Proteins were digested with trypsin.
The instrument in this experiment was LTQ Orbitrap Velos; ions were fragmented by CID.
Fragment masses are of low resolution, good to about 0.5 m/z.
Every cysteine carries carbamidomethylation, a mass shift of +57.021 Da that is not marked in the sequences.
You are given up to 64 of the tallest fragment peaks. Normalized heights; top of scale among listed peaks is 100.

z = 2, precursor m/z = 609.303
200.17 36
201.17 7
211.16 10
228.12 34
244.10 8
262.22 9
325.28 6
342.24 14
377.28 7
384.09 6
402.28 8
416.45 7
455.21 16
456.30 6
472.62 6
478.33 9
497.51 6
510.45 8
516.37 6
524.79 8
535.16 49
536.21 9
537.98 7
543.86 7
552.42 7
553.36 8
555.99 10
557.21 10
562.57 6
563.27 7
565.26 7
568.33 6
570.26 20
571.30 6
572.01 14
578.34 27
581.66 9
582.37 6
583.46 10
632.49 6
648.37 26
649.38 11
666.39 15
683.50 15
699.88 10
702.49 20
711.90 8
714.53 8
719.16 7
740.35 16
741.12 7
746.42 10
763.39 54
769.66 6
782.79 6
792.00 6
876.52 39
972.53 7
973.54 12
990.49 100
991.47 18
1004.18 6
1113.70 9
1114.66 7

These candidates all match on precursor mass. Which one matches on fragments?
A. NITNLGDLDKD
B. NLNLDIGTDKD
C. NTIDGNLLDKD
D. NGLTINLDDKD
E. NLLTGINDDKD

Final answer: B, NLNLDIGTDKD. Matched b and y ion counts: 6 for A, 15 for B, 3 for C, 5 for D and 6 for E.

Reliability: 99%
Matched peaks: a2 = 200.17; b2-NH3 = 211.16; b2 = 228.12; y2-H2O = 244.10; y2 = 262.22; b3-NH3 = 325.28; b3 = 342.24; y3 = 377.28; b4 = 455.21; b4 M+1 = 456.30; y4 = 478.33; y5 = 535.16; y5 M+1 = 536.21; b5-NH3 = 553.36; b5 = 570.26; b5 M+1 = 571.30; y6 = 648.37; y6 M+1 = 649.38; b6-NH3 = 666.39; b6 = 683.50; b7 = 740.35; y7-NH3 = 746.42; y7 = 763.39; y8 = 876.52; y9-H2O = 972.53; y9-NH3 = 973.54; y9 = 990.49; y9 M+1 = 991.47